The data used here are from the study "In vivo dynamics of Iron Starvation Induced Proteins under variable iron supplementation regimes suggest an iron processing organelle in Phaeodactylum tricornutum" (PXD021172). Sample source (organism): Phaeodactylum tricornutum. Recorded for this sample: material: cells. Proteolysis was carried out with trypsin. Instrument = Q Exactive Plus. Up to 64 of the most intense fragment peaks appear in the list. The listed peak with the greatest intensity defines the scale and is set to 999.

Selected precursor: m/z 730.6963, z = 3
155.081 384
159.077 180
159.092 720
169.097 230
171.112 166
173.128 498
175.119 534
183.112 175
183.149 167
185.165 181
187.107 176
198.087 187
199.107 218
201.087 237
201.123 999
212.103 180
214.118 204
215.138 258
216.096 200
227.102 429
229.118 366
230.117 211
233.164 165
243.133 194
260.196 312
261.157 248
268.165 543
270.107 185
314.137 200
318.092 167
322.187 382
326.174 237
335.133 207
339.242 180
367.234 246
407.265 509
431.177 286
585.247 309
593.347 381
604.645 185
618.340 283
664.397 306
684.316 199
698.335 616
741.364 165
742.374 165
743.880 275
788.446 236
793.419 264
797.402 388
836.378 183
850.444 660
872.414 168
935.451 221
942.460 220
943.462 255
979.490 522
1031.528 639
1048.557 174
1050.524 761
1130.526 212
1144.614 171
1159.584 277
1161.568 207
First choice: LSDDPGLVNTQAEGEAWFIK
Posterior probability: 0.99
Other contenders: none
Modified residues: none; Calculated monoisotopic mass: 2189.0641 Da; Error: +1.4 ppm; Intensity explained: 44%; Cleavages seen: 12 of 19; Protein's organism: Phaeodactylum tricornutum; Measured neutral mass: 2189.067 Da
Labelled peaks:
159.092	Imm-W
173.128	a(2)
183.112	b(2)-H2O
201.123	b(2)
260.196	y(2)
268.165	int. PGL
270.107	int. DPG
318.092	int. SDD
367.234	int. PGLV
407.265	y(3)
431.177	b(4)
585.247	b(6)
593.347	y(4)
698.335	b(7)
793.419	y(6)
797.402	b(8)
850.444	y(7)
979.490	y(8)
1050.524	y(9)